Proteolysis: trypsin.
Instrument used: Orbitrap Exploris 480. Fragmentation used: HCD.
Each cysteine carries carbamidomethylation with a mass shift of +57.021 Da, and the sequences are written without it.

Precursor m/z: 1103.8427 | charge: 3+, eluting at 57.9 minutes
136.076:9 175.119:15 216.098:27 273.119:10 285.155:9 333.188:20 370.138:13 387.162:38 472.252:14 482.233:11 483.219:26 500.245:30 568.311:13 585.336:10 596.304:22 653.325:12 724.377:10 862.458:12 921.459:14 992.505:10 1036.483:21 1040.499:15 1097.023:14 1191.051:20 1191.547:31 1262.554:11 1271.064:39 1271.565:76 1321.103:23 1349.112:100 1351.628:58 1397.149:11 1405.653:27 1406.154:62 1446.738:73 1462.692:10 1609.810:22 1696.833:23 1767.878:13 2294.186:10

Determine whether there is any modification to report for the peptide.
Yes, it has deamidation on N12.

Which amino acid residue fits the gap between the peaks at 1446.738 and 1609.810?
The gap equals 163.072 and corresponds to tyrosine (Y), which has a residue mass of 163.063.

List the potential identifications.
NTGNLLGVCGMN(+0.98)YFASYPTKEESETLVSAR
Confidence: 0.85
Other candidates: nothing close

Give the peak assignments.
[(136.076, "immonium Y"), (175.119, "y1"), (216.098, "b2"), (273.119, "b3"), (285.155, "int(GNL)"), (333.188, "y3"), (370.138, "b4-17"), (387.162, "b4"), (472.252, "a5"), (482.233, "b5-18"), (483.219, "b5-17"), (500.245, "b5"), (596.304, "b6-17"), (653.325, "b7-17"), (862.458, "y8"), (1097.023, "y19^2"), (1191.051, "y21^2"), (1191.547, "y21^2 13C"), (1262.554, "y22-17^2"), (1271.064, "y22^2"), (1271.565, "y22^2 13C"), (1349.112, "y24^2"), (1397.149, "y25-17^2"), (1405.653, "y25^2"), (1406.154, "y25^2 13C"), (1446.738, "y13"), (1609.810, "y14"), (1696.833, "y15"), (1767.878, "y16")]